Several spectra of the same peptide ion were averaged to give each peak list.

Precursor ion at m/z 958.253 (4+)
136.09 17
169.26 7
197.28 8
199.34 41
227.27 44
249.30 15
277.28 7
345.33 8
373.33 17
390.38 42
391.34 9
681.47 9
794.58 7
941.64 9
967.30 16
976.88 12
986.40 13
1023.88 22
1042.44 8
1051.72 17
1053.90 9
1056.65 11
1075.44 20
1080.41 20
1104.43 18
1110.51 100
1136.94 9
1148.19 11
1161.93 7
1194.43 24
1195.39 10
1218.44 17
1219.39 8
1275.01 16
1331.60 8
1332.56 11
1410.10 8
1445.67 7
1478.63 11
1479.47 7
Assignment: IIYIPEGGHFVQEQLPDRVNELLLDFLNGHPVAS
Reliability: probable
Monoisotopic mass: 3828.9839 Da
Order not shown by the fragments: I4-Q14, P16-E21, N28-H30, P31-S34
Fragment ions:
136.09 17 "Y immonium"
169.26 7 "n/a"
197.28 8 "n/a"
199.34 41 "a2"
227.27 44 "b2"
249.30 15 "n/a"
277.28 7 "n/a"
345.33 8 "n/a"
373.33 17 "y4"
390.38 42 "b3"
391.34 9 "b3 M+1"
681.47 9 "y7"
794.58 7 "y8"
941.64 9 "y9"
967.30 16 "n/a"
976.88 12 "n/a"
986.40 13 "n/a"
1023.88 22 "n/a"
1042.44 8 "n/a"
1051.72 17 "n/a"
1053.90 9 "y19++"
1056.65 11 "y10"
1075.44 20 "n/a"
1080.41 20 "n/a"
1104.43 18 "n/a"
1110.51 100 "y20++"
1136.94 9 "n/a"
1148.19 11 "n/a"
1161.93 7 "n/a"
1194.43 24 "n/a"
1195.39 10 "n/a"
1218.44 17 "b21++"
1219.39 8 "n/a"
1275.01 16 "b22++"
1331.60 8 "b23++"
1332.56 11 "n/a"
1410.10 8 "n/a"
1445.67 7 "b25++"
1478.63 11 "n/a"
1479.47 7 "n/a"

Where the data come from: The material is from Zea mays. The method of fragmentation was HCD. The fragment scans are low resolution (about ±0.5 m/z).